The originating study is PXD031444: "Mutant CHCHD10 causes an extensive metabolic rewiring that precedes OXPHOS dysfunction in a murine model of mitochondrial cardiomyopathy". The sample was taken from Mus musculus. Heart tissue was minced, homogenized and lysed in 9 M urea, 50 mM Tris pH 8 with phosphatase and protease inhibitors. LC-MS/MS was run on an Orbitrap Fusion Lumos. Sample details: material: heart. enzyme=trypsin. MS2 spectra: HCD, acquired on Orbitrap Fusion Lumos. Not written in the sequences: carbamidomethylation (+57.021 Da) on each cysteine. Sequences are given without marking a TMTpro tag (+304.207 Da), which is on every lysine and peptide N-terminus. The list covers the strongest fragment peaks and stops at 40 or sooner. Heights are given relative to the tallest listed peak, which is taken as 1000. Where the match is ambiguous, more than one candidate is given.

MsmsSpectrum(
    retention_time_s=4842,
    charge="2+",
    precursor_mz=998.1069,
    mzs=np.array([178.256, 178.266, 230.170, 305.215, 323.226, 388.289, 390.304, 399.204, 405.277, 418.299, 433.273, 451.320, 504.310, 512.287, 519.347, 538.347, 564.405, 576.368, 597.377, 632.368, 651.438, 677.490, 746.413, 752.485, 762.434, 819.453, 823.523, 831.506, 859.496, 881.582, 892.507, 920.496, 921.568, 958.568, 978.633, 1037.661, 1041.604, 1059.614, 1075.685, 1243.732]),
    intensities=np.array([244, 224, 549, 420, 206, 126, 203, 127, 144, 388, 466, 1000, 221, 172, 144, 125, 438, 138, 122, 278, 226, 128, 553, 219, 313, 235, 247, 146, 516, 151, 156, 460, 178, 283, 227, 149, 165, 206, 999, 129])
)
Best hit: QAQNIVTLATSIK (0.99)
Error: -1.4 ppm
Share of listed intensity explained: 51%
Bond coverage: 12 of 12
Precursor neutral mass: 1994.199 Da
Stretches of unproven order: none
Assigned peaks: y1+ (451.320) | b4+ (746.413) | b5+ (859.496) | b1+ (433.273) | y2+ (564.405) | cleaved tag (305.215) | b6+ (958.568) | b3+ (632.368) | y5+ (823.523) | y3+ (651.438) | b2+ (504.310) | y4+ (752.485) | b7+ (1059.614) | b7-H2O+ (1041.604) | y7+ (1037.661) | a5+ (831.506) | a1+ (405.277) | b9+ (1243.732)
Further peaks fit a co-eluting peptide: LTGADGTPPGFLLK [z=2] - b2+ (519.347) | b3+ (576.368) | y3+ (677.490) | b5+ (762.434) | b6+ (819.453) | y5+ (881.582) | b7+ (920.496) | y6+ (978.633) | y7+ (1075.685)